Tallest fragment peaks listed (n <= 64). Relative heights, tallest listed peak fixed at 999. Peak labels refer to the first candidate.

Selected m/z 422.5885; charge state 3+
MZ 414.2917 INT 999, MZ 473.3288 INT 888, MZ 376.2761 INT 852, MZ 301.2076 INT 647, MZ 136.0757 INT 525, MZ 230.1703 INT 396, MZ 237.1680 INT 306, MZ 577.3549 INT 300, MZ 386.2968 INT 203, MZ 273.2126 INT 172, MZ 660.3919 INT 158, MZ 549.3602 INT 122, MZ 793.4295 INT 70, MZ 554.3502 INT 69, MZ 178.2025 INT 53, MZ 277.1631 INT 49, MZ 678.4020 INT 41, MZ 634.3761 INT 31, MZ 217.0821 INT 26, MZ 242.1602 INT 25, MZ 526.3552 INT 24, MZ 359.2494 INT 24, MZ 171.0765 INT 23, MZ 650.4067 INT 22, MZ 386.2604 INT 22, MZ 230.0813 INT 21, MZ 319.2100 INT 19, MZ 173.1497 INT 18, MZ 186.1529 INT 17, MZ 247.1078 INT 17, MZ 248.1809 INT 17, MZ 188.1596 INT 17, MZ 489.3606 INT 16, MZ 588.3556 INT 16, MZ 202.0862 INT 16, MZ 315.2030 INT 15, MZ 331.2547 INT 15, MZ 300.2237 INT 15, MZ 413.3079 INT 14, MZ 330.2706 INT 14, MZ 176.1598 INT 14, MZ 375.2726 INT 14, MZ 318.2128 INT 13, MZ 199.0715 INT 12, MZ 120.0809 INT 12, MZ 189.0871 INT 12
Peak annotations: 136.0757 -> imm Y; 189.0871 -> internal TD-28; 199.0715 -> internal TD-18; 217.0821 -> internal TD; 230.1703 -> tag ion; 237.1680 -> y2^2; 273.2126 -> a1; 301.2076 -> b1; 359.2494 -> y1-17; 376.2761 -> y1; 386.2968 -> a2; 414.2917 -> b2; 473.3288 -> y2; 549.3602 -> a3; 577.3549 -> b3; 588.3556 -> y3; 650.4067 -> a4; 660.3919 -> b4-18; 678.4020 -> b4; 793.4295 -> b5
First choice: [TMT6plex]-ALYTDPK[TMT6plex], 99%
PTMs: a TMT 6/10/11-plex tag on the N-terminus and a TMT 6/10/11-plex tag on K7 | Elemental formula: C53[13C]8H98N10[15N]2O16 | Error: +0.3 ppm | Intensity explained: 91% | Backbone bonds with an ion: 6 of 6 | Protein: Retinoid-inducible serine carboxypeptidase (Scpep1, Q920A5) | Residues: 401-407 | Precursor neutral mass: 1264.744 Da

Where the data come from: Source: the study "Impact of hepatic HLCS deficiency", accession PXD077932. This one is from Mus musculus. Experimental condition: run type: fraction series; material: liver; genotype: Hlcs floxed; time: 24 h fasted; tmt mix: eGFP-injected control and iCre-injected Hlcs liver knockout; fraction: 6. The protease here was trypsin. Setup: Orbitrap Fusion Lumos, HCD.